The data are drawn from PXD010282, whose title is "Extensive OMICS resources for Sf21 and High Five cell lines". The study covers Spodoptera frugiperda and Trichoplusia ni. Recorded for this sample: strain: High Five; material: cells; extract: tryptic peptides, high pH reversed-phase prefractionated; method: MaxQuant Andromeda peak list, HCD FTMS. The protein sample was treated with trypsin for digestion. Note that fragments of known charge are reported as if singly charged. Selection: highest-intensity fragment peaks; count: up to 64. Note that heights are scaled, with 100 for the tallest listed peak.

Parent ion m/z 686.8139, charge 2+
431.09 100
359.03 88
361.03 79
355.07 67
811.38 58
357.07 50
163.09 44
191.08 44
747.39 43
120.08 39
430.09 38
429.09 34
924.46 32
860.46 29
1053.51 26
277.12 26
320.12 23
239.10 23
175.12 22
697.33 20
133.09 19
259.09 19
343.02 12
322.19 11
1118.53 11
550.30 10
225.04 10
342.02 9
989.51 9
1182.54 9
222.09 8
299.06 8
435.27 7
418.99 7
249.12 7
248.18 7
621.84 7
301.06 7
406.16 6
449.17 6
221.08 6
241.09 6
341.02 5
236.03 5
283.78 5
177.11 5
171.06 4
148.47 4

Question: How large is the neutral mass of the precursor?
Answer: Applying (m/z − 1.00728) × 2 yields 1371.613 Da.

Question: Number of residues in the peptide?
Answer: Its length is 10 residues.

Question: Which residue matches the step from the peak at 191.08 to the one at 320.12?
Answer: The gap comes to 129.04. The residue that fits is glutamate (E), residue mass 129.04.

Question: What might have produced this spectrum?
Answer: [Carbamyl]-FEELNM[Oxidation]DLFR
Conf.: highly likely
Not ruled out: none found

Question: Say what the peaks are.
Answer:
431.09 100 n/a
359.03 88 n/a
361.03 79 n/a
355.07 67 n/a
811.38 58 y6
357.07 50 n/a
163.09 44 a1
191.08 44 b1
747.39 43 n/a
120.08 39 immonium F
430.09 38 n/a
429.09 34 n/a
924.46 32 y7
860.46 29 y7-CH4SO
1053.51 26 y8
277.12 26 n/a
320.12 23 b2
239.10 23 n/a
175.12 22 y1
697.33 20 y5
133.09 19 n/a
259.09 19 n/a
343.02 12 n/a
322.19 11 y2
1118.53 11 n/a
550.30 10 y4
225.04 10 n/a
342.02 9 n/a
989.51 9 y8-CH4SO
1182.54 9 y9
222.09 8 n/a
299.06 8 n/a
435.27 7 y3
418.99 7 n/a
249.12 7 n/a
248.18 7 n/a
621.84 7 n/a
301.06 7 n/a
406.16 6 n/a
449.17 6 b3
221.08 6 n/a
241.09 6 n/a
341.02 5 n/a
236.03 5 n/a
283.78 5 n/a
177.11 5 n/a
171.06 4 n/a
148.47 4 n/a

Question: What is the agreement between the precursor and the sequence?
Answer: theoretical_mz=686.8137; error=+0.3 ppm.